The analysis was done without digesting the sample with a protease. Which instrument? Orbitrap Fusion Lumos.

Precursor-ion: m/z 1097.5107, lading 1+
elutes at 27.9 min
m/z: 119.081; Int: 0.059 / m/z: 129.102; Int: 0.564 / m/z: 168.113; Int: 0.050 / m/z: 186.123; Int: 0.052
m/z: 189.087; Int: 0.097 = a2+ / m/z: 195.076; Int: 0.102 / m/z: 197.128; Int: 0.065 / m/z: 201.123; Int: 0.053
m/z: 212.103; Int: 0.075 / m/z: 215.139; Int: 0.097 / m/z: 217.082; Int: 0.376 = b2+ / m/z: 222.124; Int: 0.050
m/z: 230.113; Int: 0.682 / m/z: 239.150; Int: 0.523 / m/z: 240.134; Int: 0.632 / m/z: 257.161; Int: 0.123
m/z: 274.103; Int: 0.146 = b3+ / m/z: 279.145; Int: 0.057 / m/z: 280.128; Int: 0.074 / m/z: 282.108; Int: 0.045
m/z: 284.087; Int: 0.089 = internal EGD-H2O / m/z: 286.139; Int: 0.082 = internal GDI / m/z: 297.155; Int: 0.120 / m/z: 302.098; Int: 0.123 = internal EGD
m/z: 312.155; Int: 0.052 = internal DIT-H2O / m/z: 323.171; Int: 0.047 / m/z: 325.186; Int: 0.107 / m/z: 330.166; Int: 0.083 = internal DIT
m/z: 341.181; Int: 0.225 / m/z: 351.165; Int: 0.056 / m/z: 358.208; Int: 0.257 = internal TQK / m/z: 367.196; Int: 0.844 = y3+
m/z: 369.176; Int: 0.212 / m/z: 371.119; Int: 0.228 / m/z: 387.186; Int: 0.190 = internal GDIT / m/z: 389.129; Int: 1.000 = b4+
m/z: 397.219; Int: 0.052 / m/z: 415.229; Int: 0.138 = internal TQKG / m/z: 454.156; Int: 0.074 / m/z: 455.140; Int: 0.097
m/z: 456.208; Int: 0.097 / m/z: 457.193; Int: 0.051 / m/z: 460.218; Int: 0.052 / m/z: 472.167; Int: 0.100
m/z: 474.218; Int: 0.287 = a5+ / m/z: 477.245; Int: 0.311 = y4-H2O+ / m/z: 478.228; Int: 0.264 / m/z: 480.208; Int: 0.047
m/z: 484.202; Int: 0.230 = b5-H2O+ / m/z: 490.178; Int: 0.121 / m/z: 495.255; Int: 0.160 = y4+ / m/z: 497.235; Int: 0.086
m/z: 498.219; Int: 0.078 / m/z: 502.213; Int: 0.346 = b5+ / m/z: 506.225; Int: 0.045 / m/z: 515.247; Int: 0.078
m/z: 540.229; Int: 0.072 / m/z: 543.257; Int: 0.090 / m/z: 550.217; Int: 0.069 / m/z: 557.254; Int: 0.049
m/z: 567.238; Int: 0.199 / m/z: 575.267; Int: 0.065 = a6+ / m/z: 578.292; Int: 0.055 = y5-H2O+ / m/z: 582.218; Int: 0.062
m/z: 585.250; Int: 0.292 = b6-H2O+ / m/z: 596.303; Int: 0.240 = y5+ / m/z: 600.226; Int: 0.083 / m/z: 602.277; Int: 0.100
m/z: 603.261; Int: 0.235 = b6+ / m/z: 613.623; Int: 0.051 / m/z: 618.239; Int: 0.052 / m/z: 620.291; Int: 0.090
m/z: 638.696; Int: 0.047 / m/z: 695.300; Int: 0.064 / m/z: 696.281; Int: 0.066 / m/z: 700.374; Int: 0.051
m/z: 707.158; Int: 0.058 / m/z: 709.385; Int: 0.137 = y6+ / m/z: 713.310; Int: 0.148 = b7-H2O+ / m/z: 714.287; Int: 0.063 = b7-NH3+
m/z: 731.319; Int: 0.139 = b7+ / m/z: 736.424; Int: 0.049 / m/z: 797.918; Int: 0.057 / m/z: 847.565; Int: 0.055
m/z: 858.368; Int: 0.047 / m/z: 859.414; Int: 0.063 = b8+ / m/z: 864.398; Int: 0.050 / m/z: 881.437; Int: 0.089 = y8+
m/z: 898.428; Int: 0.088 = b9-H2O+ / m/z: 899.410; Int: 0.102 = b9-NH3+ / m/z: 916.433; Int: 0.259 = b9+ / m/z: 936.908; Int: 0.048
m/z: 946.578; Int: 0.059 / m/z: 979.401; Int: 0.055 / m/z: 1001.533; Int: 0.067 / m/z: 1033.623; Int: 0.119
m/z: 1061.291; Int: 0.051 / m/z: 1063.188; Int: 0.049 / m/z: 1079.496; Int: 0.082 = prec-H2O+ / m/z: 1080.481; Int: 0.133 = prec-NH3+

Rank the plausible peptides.
SEGDITQKGY
Probability: 0.99
Next best: none found